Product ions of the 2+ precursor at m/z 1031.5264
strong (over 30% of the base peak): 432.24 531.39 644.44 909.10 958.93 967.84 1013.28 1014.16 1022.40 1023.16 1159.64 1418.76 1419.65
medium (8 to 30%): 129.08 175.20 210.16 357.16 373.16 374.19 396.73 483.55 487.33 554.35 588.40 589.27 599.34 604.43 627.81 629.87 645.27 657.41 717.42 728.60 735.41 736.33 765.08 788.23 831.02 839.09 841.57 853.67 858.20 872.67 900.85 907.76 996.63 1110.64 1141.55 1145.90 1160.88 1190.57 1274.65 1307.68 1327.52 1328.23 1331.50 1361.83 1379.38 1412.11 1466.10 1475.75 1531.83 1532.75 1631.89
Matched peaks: 374.19 -> y3+ +QVK, 487.33 -> y4+ +L, 588.40 -> y5+ +T, 735.41 -> y6+ +F, 872.67 -> y7+ +H, 1159.64 -> y10+ +EGT, 1274.65 -> y11+ +D, 1361.83 -> y12+ +S, 1418.76 -> y13+ +G, 1531.83 -> y14+ +I, 967.84 -> y18++, 432.24 -> b4+, 531.39 -> b5+ +V, 644.44 -> b6+ +I, 1190.57 -> b12+, 1327.52 -> b13+ +H, 909.10 -> b17++, 129.08 -> y1-H2O+, 357.16 -> y3-NH3+, 717.42 -> y6-H2O+, 1022.40 -> parent-H2O++, 589.27 -> y5+ M+1, 645.27 -> b6+ M+1, 736.33 -> y6+ M+1, 1419.65 -> y13+ M+1
Likeliest peptide: KTSDVIGSDEGTHFTLQVK
ID confidence: near certain, 99%
Modifications: none | Chemical formula: C89H144N24O32 | Calculated monoisotopic mass: 2061.0378 Da | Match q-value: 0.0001 | Measured neutral mass: 2061.038 Da | Order not fixed by the main ion series: T2-D4, E10-T12, V18-K19

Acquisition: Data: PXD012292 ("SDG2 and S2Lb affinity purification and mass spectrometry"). Sample from Arabidopsis thaliana. Experimental condition: material: seedlings; time: 10 days old. The protease used was trypsin. Which instrument? Orbitrap Fusion. Fragments were measured at unit resolution, so match them within 0.5 m/z.